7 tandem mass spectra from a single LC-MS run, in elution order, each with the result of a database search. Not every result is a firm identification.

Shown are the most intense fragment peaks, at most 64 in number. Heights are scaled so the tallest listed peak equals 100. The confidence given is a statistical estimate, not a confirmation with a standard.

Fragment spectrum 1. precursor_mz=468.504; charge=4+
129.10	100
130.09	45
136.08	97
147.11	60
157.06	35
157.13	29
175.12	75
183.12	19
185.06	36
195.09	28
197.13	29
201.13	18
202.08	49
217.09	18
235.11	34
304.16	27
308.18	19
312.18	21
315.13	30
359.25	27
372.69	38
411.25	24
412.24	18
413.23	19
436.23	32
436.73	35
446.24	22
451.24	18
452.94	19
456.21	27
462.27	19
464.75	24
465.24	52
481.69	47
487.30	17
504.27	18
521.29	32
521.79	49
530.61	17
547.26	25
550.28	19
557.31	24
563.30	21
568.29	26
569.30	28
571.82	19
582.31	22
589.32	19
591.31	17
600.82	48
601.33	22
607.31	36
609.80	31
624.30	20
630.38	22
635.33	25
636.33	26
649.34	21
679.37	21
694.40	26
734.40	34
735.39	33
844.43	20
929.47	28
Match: unidentified

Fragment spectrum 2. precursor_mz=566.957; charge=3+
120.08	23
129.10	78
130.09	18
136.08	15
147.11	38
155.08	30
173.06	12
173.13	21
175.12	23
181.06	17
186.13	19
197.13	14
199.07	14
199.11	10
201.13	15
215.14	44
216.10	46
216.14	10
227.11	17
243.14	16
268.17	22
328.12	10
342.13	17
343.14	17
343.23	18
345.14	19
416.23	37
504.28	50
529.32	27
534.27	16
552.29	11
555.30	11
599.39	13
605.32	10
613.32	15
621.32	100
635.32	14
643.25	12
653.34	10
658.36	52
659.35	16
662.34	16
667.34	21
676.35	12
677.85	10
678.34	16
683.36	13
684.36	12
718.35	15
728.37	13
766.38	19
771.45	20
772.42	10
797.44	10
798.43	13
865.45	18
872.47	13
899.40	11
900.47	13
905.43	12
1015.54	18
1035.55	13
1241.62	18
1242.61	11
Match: SQELPEDWDKQPVK (confidence 99%)
Mods: none; Bonds covered: 7 of 13; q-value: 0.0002; Protein: Protein disulfide-isomerase (P4HB, P07237); Residues: 357-370; Taxon: Homo sapiens
Ion assignments:
120.08	23	unknown
129.10	78	y1-H2O
130.09	18	y1-NH3
136.08	15	unknown
147.11	38	y1
155.08	30	unknown
173.06	12	unknown
173.13	21	unknown
175.12	23	unknown
181.06	17	unknown
186.13	19	unknown
197.13	14	unknown
199.07	14	b2-NH3
199.11	10	unknown
201.13	15	unknown
215.14	44	unknown
216.10	46	b2
216.14	10	unknown
227.11	17	unknown
243.14	16	unknown
268.17	22	unknown
328.12	10	b3-NH3
342.13	17	internal-PED
343.14	17	unknown
343.23	18	y3
345.14	19	b3
416.23	37	unknown
504.28	50	unknown
529.32	27	unknown
534.27	16	unknown
552.29	11	unknown
555.30	11	unknown
599.39	13	y5
605.32	10	unknown
613.32	15	unknown
621.32	100	y10++
635.32	14	unknown
643.25	12	unknown
653.34	10	unknown
658.36	52	unknown
659.35	16	unknown
662.34	16	unknown
667.34	21	unknown
676.35	12	unknown
677.85	10	y11++
678.34	16	unknown
683.36	13	unknown
684.36	12	unknown
718.35	15	unknown
728.37	13	unknown
766.38	19	unknown
771.45	20	unknown
772.42	10	unknown
797.44	10	unknown
798.43	13	unknown
865.45	18	unknown
872.47	13	unknown
899.40	11	unknown
900.47	13	unknown
905.43	12	unknown
1015.54	18	y8
1035.55	13	unknown
1241.62	18	y10
1242.61	11	unknown

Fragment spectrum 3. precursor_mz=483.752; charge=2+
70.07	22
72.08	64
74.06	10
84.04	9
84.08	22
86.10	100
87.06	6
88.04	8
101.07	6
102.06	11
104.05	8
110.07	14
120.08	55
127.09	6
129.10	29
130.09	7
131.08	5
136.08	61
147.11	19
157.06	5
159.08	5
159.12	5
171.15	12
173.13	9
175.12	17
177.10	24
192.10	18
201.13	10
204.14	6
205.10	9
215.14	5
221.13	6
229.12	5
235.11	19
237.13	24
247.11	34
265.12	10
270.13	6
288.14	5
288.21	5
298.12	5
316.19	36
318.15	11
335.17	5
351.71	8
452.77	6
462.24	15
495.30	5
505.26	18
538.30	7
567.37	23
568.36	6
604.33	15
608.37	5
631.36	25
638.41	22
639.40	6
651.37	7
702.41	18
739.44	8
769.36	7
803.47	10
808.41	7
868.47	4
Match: GTGFVGC(cam)LR (confidence 60%) or something unlisted (confidence 40%)
Ion assignments:
70.07	22	unknown
72.08	64	imm. V
74.06	10	imm. T
84.04	9	unknown
84.08	22	unknown
86.10	100	imm. L/I
87.06	6	unknown
88.04	8	unknown
101.07	6	unknown
102.06	11	unknown
104.05	8	unknown
110.07	14	unknown
120.08	55	imm. F
127.09	6	unknown
129.10	29	unknown
130.09	7	unknown
131.08	5	a2
136.08	61	unknown
147.11	19	unknown
157.06	5	unknown
159.08	5	b2
159.12	5	unknown
171.15	12	unknown
173.13	9	unknown
175.12	17	y1
177.10	24	unknown
192.10	18	unknown
201.13	10	unknown
204.14	6	unknown
205.10	9	unknown
215.14	5	unknown
221.13	6	unknown
229.12	5	unknown
235.11	19	unknown
237.13	24	unknown
247.11	34	unknown
265.12	10	unknown
270.13	6	unknown
288.14	5	unknown
288.21	5	y2
298.12	5	unknown
316.19	36	unknown
318.15	11	unknown
335.17	5	unknown
351.71	8	unknown
452.77	6	unknown
462.24	15	b5
495.30	5	unknown
505.26	18	y4
538.30	7	unknown
567.37	23	unknown
568.36	6	unknown
604.33	15	y5
608.37	5	unknown
631.36	25	unknown
638.41	22	unknown
639.40	6	unknown
651.37	7	unknown
702.41	18	unknown
739.44	8	unknown
769.36	7	unknown
803.47	10	unknown
808.41	7	y7
868.47	4	unknown

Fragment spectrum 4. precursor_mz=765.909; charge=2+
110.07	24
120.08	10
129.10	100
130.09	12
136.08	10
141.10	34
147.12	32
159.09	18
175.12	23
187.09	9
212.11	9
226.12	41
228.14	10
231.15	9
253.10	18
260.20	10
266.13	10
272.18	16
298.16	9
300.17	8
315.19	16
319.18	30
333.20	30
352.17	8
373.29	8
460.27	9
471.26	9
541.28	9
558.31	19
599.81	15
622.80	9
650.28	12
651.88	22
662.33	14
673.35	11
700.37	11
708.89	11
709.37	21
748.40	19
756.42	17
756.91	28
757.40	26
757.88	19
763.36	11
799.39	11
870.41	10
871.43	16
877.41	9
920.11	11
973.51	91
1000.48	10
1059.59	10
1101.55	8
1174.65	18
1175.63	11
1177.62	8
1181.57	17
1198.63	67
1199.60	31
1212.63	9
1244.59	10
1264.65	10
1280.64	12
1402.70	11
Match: KGFPQPILSEDGSR (confidence 99%)
Mods: none; Bonds covered: 9 of 13; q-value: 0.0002; Protein: Myoferlin (MYOF, Q9NZM1); Residues: 1684-1697; Taxon: Homo sapiens
Ion assignments:
110.07	24	unknown
120.08	10	imm. F
129.10	100	unknown
130.09	12	unknown
136.08	10	unknown
141.10	34	unknown
147.12	32	unknown
159.09	18	unknown
175.12	23	y1
187.09	9	unknown
212.11	9	unknown
226.12	41	unknown
228.14	10	unknown
231.15	9	unknown
253.10	18	unknown
260.20	10	unknown
266.13	10	unknown
272.18	16	unknown
298.16	9	unknown
300.17	8	unknown
315.19	16	b3-H2O
319.18	30	y3
333.20	30	b3
352.17	8	unknown
373.29	8	unknown
460.27	9	unknown
471.26	9	unknown
541.28	9	b5-NH3
558.31	19	b5
599.81	15	y11++
622.80	9	unknown
650.28	12	y6
651.88	22	unknown
662.33	14	unknown
673.35	11	y12++
700.37	11	unknown
708.89	11	unknown
709.37	21	unknown
748.40	19	unknown
756.42	17	unknown
756.91	28	p-H2O++
757.40	26	p-NH3++
757.88	19	unknown
763.36	11	y7
799.39	11	unknown
870.41	10	unknown
871.43	16	unknown
877.41	9	unknown
920.11	11	unknown
973.51	91	y9
1000.48	10	unknown
1059.59	10	unknown
1101.55	8	y10
1174.65	18	unknown
1175.63	11	unknown
1177.62	8	unknown
1181.57	17	y11-NH3
1198.63	67	y11
1199.60	31	unknown
1212.63	9	b11
1244.59	10	unknown
1264.65	10	unknown
1280.64	12	unknown
1402.70	11	y13

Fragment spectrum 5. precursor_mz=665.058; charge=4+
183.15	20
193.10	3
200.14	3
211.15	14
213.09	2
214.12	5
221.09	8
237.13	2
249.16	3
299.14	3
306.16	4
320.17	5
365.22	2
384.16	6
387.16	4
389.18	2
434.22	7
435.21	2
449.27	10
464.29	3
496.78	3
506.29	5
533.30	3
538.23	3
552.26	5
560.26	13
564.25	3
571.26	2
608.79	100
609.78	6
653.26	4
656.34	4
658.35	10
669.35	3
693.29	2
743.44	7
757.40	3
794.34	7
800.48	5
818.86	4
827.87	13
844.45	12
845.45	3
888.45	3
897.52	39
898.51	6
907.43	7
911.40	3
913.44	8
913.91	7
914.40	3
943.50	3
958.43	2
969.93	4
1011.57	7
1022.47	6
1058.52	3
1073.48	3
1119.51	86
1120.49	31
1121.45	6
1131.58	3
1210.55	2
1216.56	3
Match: ATYGYYLGNPAEFHDSSDHHTFK (confidence 55%) or something unlisted (confidence 45%)
Ion assignments:
183.15	20	unknown
193.10	3	unknown
200.14	3	unknown
211.15	14	unknown
213.09	2	unknown
214.12	5	unknown
221.09	8	unknown
237.13	2	unknown
249.16	3	unknown
299.14	3	unknown
306.16	4	unknown
320.17	5	unknown
365.22	2	unknown
384.16	6	unknown
387.16	4	unknown
389.18	2	unknown
434.22	7	unknown
435.21	2	unknown
449.27	10	unknown
464.29	3	unknown
496.78	3	unknown
506.29	5	unknown
533.30	3	unknown
538.23	3	b5-H2O
552.26	5	y14+++
560.26	13	unknown
564.25	3	unknown
571.26	2	unknown
608.79	100	unknown
609.78	6	unknown
653.26	4	unknown
656.34	4	unknown
658.35	10	unknown
669.35	3	y5
693.29	2	unknown
743.44	7	unknown
757.40	3	unknown
794.34	7	unknown
800.48	5	unknown
818.86	4	y14-H2O++
827.87	13	y14++
844.45	12	unknown
845.45	3	unknown
888.45	3	unknown
897.52	39	unknown
898.51	6	unknown
907.43	7	unknown
911.40	3	unknown
913.44	8	unknown
913.91	7	unknown
914.40	3	unknown
943.50	3	unknown
958.43	2	y8
969.93	4	y17++
1011.57	7	unknown
1022.47	6	unknown
1058.52	3	unknown
1073.48	3	y9
1119.51	86	unknown
1120.49	31	unknown
1121.45	6	unknown
1131.58	3	unknown
1210.55	2	unknown
1216.56	3	unknown

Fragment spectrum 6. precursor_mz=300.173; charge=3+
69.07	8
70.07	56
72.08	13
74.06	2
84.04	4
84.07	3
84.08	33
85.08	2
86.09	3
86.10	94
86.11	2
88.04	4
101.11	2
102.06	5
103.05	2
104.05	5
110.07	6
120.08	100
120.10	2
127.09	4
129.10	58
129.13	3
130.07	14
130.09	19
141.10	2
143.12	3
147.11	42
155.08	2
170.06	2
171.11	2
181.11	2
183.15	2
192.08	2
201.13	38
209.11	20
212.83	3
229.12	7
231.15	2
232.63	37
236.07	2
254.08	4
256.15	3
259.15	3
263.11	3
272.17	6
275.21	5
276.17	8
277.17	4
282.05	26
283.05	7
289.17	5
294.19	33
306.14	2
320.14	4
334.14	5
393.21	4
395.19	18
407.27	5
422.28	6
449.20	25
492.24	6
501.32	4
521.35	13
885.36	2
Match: AHWPIFK (confidence 95%)
Mods: none; Bonds covered: 5 of 6; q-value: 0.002; Protein: Eukaryotic translation initiation factor 3 subunit B (EIF3B, P55884); Residues: 424-430; Taxon: Homo sapiens
Ion assignments:
69.07	8	unknown
70.07	56	imm. P
72.08	13	unknown
74.06	2	y1++
84.04	4	unknown
84.07	3	unknown
84.08	33	imm. K-NH3
85.08	2	imm. K-NH3 13C
86.09	3	unknown
86.10	94	imm. L/I
86.11	2	unknown
88.04	4	unknown
101.11	2	imm. K
102.06	5	unknown
103.05	2	unknown
104.05	5	unknown
110.07	6	imm. H
120.08	100	imm. F
120.10	2	unknown
127.09	4	unknown
129.10	58	y1-H2O
129.13	3	unknown
130.07	14	unknown
130.09	19	y1-NH3
141.10	2	unknown
143.12	3	unknown
147.11	42	y1
155.08	2	unknown
170.06	2	unknown
171.11	2	unknown
181.11	2	a2
183.15	2	unknown
192.08	2	unknown
201.13	38	unknown
209.11	20	b2
212.83	3	unknown
229.12	7	unknown
231.15	2	unknown
232.63	37	unknown
236.07	2	unknown
254.08	4	unknown
256.15	3	unknown
259.15	3	unknown
263.11	3	unknown
272.17	6	unknown
275.21	5	unknown
276.17	8	unknown
277.17	4	unknown
282.05	26	unknown
283.05	7	unknown
289.17	5	unknown
294.19	33	y2
306.14	2	unknown
320.14	4	unknown
334.14	5	unknown
393.21	4	unknown
395.19	18	b3
407.27	5	y3
422.28	6	unknown
449.20	25	unknown
492.24	6	b4
501.32	4	unknown
521.35	13	unknown
885.36	2	unknown

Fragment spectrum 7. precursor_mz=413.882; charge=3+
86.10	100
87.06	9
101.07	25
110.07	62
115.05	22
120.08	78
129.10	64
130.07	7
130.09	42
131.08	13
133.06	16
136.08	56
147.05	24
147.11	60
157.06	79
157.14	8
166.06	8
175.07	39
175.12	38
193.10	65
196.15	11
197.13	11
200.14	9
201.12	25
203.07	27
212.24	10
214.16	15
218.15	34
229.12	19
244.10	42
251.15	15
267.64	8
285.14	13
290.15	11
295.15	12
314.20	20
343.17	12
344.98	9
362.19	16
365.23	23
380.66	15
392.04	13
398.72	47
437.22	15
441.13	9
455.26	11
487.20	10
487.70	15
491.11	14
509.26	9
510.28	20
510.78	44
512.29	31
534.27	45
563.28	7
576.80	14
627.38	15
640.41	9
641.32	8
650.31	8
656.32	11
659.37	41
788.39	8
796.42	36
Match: SDQIHFFFAK (confidence 99%)
Mods: none; Bonds covered: 9 of 9; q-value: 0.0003
Ion assignments:
86.10	100	imm. L/I
87.06	9	unknown
101.07	25	imm. Q
110.07	62	imm. H
115.05	22	unknown
120.08	78	imm. F
129.10	64	y1-H2O
130.07	7	unknown
130.09	42	y1-NH3
131.08	13	unknown
133.06	16	unknown
136.08	56	unknown
147.05	24	unknown
147.11	60	y1
157.06	79	unknown
157.14	8	unknown
166.06	8	unknown
175.07	39	a2
175.12	38	unknown
193.10	65	unknown
196.15	11	unknown
197.13	11	unknown
200.14	9	y2-H2O
201.12	25	y2-NH3
203.07	27	b2
212.24	10	unknown
214.16	15	unknown
218.15	34	y2
229.12	19	unknown
244.10	42	internal-DQ
251.15	15	internal-IH
267.64	8	unknown
285.14	13	internal-HF
290.15	11	unknown
295.15	12	internal-FF
314.20	20	unknown
343.17	12	unknown
344.98	9	unknown
362.19	16	unknown
365.23	23	y3
380.66	15	unknown
392.04	13	unknown
398.72	47	y6++
437.22	15	unknown
441.13	9	unknown
455.26	11	y7++
487.20	10	unknown
487.70	15	unknown
491.11	14	unknown
509.26	9	unknown
510.28	20	unknown
510.78	44	y8-NH3++
512.29	31	y4
534.27	45	unknown
563.28	7	unknown
576.80	14	y9++
627.38	15	unknown
640.41	9	unknown
641.32	8	unknown
650.31	8	unknown
656.32	11	unknown
659.37	41	y5
788.39	8	unknown
796.42	36	y6

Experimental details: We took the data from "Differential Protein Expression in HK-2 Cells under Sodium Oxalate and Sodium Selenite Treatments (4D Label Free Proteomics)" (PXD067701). The sample comes from Homo sapiens. Recorded for this sample: strain: HK-2; material: cells. Peptides were generated by digestion with trypsin. The peptide ions were fragmented by HCD; the mass spectrometer was Q Exactive.